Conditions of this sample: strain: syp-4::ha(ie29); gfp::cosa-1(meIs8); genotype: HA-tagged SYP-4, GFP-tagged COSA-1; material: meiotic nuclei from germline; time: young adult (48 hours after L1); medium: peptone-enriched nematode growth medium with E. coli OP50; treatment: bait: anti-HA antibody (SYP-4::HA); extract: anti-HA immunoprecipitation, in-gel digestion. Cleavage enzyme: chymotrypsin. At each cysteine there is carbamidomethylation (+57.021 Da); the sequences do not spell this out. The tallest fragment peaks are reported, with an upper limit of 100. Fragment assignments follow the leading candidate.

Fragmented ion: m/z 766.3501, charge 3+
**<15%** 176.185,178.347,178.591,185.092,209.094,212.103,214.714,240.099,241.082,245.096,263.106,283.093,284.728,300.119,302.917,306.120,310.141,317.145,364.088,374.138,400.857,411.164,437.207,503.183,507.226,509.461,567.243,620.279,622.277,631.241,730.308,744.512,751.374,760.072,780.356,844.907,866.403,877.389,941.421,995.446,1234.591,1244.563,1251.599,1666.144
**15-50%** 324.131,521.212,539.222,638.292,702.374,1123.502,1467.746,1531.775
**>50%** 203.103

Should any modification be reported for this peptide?
Yes; oxidation on M13.

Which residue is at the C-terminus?
S = serine.

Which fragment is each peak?
203.103 y_2 +PS | 317.145 y_3 +N | 324.131 b_3 +DAH | 411.164 b_4 +S | 539.222 b_5 +Q | 638.292 b_6 +V | 751.374 b_7 +L | 866.403 b_8 +D | 995.446 b_9 +E | 1123.502 b_10 +Q | 1251.599 b_11 +K | 877.389 b_15^2 | 941.421 b_16^2 +Q | 185.092 y_2-H2O | 300.119 y_3-NH3 | 306.120 b_3-H2O | 521.212 b_5-H2O | 620.279 b_6-H2O | 212.103 int(NP) | 245.096 int(PM[Oxidation]) | 374.138 int(PM[Oxidation]E) | 503.183 int(PM[Oxidation]EE) | 631.241 int(PM[Oxidation]EEQ) | 730.308 int(PM[Oxidation]EEQV)

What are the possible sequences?
1. DAHSQVLDEQKPM[Oxidation]EEQVNPS, probability 0.99

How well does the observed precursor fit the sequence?
The calculated m/z equals 766.3499; accordingly, the error equals +0.3 ppm.

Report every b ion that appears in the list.
b3, b4, b5, b6, b7, b8, b9, b10, b11, b15 and b16.

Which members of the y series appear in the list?
y2 and y3.